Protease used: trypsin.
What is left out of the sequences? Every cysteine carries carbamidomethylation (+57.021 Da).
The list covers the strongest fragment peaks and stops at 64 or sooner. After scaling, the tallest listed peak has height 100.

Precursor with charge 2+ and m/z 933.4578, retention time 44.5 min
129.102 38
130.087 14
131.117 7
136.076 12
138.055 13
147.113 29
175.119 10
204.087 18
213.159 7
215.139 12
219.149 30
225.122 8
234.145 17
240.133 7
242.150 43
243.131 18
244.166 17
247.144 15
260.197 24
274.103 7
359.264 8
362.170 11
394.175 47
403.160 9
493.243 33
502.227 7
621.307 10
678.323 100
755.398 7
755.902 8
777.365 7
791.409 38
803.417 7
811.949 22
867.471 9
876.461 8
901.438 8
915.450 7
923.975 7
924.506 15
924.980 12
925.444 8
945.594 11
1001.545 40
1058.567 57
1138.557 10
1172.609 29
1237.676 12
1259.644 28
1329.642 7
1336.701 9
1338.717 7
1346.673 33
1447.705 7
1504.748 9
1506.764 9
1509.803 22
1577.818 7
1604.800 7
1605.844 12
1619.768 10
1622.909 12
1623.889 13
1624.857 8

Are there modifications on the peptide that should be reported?
Modifications to report: none.

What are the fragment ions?
678.323 = y_6; 1058.567 = y_10; 394.175 = y_3; 1001.545 = y_9; 791.409 = y_7; 129.102 = y_1-H2O; 493.243 = y_4; 1346.673 = y_13; 219.149 = a_2; 1172.609 = y_11; 147.113 = y_1; 1259.644 = y_12; 234.145 = y_2; 247.144 = b_2; 130.087 = y_1-NH3; 362.170 = b_3; 621.307 = y_5; 1619.768 = y_16; 1504.748 = y_15; 502.227 = b_5-H2O; 1329.642 = y_13-NH3; 274.103 = internal DGT

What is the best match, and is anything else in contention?
VFDGTSSNGPLLGQVCSK [0.99]

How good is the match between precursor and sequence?
The theoretical m/z is 933.4567, which gives an error of +1.1 ppm.

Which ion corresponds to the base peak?
The peak at m/z 678.323 comes from y_6, that is, the last 6 residues (GQVCSK), charge 1+.

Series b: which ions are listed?
b2 and b3.